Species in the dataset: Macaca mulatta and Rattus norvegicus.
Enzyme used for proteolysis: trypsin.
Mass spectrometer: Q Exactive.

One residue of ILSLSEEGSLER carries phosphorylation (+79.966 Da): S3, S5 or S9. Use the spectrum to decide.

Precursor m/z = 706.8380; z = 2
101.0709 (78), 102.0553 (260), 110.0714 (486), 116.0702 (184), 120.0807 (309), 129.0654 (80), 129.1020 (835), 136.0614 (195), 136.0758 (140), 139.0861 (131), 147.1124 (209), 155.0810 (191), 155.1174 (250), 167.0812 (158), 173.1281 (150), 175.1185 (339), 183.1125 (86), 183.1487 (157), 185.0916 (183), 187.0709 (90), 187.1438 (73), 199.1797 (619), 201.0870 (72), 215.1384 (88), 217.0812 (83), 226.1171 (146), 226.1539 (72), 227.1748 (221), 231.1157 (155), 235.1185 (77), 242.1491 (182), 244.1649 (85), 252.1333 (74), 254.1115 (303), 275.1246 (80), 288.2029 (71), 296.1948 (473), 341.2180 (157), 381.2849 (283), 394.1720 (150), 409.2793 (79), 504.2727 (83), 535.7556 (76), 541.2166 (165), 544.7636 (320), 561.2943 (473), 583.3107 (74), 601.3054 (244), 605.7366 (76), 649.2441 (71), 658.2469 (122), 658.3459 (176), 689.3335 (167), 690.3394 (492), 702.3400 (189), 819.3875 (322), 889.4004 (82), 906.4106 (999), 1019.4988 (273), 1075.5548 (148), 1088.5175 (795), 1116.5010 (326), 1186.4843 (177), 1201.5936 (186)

When tested against b_3+ at 394.1720, y_8+ at 906.4106 and y_9+ at 1019.4988, the placement at S3 holds and the placement at S5 does not. The ions y_5+ at 561.2943, y_6+ at 690.3394 and y_8+ at 906.4106 fit S3 and not S9. It sits on S3: ILS[Phospho]LSEEGSLER.

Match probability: 99%
Marked peaks:
immonium E: 102.0553
y_1+: 175.1185
internal EG: 187.0709
a_2+: 199.1797
internal SE: 217.0812
b_2+: 227.1748
b_3-H3PO4+: 296.1948
b_3+: 394.1720
b_4-H3PO4+: 409.2793
y_4+: 504.2727
y_10-H3PO4++: 544.7636
y_5+: 561.2943
y_11-H3PO4++: 601.3054
y_6+: 690.3394
y_7+: 819.3875
y_8-NH3+: 889.4004
y_8+: 906.4106
y_9+: 1019.4988
y_10-H3PO4+: 1088.5175
y_10+: 1186.4843
y_11-H3PO4+: 1201.5936